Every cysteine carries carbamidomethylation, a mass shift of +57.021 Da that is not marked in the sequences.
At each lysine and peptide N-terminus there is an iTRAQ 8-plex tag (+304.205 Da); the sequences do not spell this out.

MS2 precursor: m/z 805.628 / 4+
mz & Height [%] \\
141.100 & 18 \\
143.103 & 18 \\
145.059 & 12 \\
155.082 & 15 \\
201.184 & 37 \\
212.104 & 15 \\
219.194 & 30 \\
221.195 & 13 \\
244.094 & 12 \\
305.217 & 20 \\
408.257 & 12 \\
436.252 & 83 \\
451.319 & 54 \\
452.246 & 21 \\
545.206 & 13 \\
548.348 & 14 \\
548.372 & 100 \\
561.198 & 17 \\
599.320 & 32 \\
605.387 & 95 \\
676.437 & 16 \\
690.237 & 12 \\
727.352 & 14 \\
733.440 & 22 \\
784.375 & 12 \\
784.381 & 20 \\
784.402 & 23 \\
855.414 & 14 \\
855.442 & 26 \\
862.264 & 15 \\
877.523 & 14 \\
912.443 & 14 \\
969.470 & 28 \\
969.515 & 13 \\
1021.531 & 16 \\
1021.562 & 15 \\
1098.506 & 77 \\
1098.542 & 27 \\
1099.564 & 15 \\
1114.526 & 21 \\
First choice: MYQGAGGEPGGSM(ox)DEDGPAAGSGSGAGPK
Match confidence: 85%
Competing matches: -
Matched intensity: 64%
Bond coverage: 13 of 28
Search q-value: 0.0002
Observed mass: 3218.483 Da
Order not fixed by the main ion series: Q3-G4, P9-A20, G21-S24
Peak labels:
145.059 int GS
155.082 int PG
212.104 int PGG
244.094 int GGE
408.257 a(1)
436.252 b(1)
451.319 y(1)
548.372 y(2)
561.198 int PGGSM(ox)D
599.320 b(2)
605.387 y(3)
676.437 y(4)
733.440 y(5)
784.402 b(4)
855.442 b(5)
912.443 b(6)
969.470 b(7)
1021.562 y(9)
1098.506 b(8)

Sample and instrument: Sample source (organism): Arachis hypogaea. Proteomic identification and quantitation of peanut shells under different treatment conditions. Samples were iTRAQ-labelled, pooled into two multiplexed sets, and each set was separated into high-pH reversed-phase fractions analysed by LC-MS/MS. The sample: run type: fraction series; material: shell; extract: high-pH reversed-phase peptide fraction; itraq channels: mixed treatment conditions. Proteins were subjected to digestion with trypsin. Note that the instrument was TripleTOF 5600.